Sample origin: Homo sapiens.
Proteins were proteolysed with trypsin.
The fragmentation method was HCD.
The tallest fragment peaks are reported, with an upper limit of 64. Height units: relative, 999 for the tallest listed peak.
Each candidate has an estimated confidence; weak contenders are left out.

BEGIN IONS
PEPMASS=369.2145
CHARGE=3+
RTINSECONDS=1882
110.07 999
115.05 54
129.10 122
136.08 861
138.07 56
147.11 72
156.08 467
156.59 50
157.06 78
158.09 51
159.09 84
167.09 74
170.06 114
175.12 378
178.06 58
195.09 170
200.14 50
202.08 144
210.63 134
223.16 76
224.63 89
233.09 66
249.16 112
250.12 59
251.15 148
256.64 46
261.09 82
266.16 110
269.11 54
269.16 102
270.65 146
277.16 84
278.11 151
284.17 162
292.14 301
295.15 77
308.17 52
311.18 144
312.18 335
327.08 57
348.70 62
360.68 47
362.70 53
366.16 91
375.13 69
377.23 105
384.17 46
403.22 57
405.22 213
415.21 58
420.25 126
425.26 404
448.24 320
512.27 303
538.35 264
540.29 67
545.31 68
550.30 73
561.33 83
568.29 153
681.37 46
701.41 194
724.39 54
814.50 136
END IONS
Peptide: PGHLYLLHR
Certainty: confident, 99%
Alternative assignments: n/a
PTMs: none | Theoretical neutral mass: 1104.6192 Da | Backbone bonds with an ion: 6 of 8 | Protein: Protein FAM43A (FAM43A, Q8N2R8) | Position in protein: 131-139 | Precursor neutral mass: 1104.622 Da | Order taken from the database: P1-H3
Fragment assignments: Imm-H (110.07), Imm-Y (136.08), y2^2+ (156.59), y1-NH3 (158.09), internal GH-CO (167.09), y1 (175.12), internal GH (195.09), internal HL-CO (223.16), internal LY-CO (249.16), internal HL (251.15), internal LY (277.16), b3 (292.14), y2-NH3 (295.15), internal GHL (308.17), y2 (312.18), a4 (377.23), b4 (405.22), y3 (425.26), y4 (538.35), a5 (540.29), b5 (568.29), b6 (681.37), y5 (701.41), y6 (814.50)